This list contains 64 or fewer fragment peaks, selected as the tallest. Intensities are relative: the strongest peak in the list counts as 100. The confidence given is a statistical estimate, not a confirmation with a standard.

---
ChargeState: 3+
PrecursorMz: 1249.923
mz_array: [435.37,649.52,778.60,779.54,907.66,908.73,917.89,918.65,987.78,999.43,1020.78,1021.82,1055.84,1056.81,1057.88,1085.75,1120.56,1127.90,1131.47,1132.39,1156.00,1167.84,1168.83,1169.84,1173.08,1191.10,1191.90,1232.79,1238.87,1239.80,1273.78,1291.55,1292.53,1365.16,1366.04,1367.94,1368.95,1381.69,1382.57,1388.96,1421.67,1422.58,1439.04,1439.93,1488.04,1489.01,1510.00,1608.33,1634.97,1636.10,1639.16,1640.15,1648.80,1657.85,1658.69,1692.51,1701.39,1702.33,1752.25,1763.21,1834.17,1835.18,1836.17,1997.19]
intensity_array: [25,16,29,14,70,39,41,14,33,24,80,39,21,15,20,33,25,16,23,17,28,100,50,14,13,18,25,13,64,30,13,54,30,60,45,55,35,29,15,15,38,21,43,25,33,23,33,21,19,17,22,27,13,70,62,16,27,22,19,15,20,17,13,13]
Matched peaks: 435.37 y(4), 649.52 y(6), 778.60 y(7), 907.66 y(8), 1020.78 y(9), 1167.84 y(10), 1238.87 y(11), 1367.94 y(12), 1439.04 y(13), 1510.00 y(14), 1639.16 y(15), 1752.25 y(16), 1057.88 y(19)++, 1131.47 y(20)++, 987.78 b(11), 1273.78 b(14), 1388.96 b(15), 1488.04 b(16), 1634.97 b(17), 1763.21 b(18), 1834.17 b(19), 917.89 b(19)++, 1997.19 b(20), 999.43 b(20)++, 1055.84 b(21)++, 1156.00 b(23)++, 1291.55 b(26)++, 1421.67 b(28)++, 1127.90 b(13)-H2O, 779.54 y(7) isotope, 908.73 y(8) isotope, 1021.82 y(9) isotope, 1168.83 y(10) isotope, 1239.80 y(11) isotope, 1368.95 y(12) isotope, 1439.93 y(13) isotope, 1489.01 b(16) isotope, 1636.10 b(17) isotope, 1640.15 y(15) isotope, 1835.18 b(19) isotope
Shortlist:
1. VASVAASTDNASAQDVFQAYIEAAEAFLEEDVSSNK [99%]
Chemical formula: C161H247N41O62; Calculated monoisotopic mass: 3746.7435 Da; Matched intensity: 67%

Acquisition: Organism of origin: Selaginella moellendorffii. Sample conditions: run type: fraction series; material: green tissue; extract: native protein extract, size exclusion chromatography; fraction: SEC fraction 23. The digestion used trypsin. The spectra were recorded on Orbitrap Fusion Lumos. Fragments were measured at unit resolution, so match them within 0.5 m/z.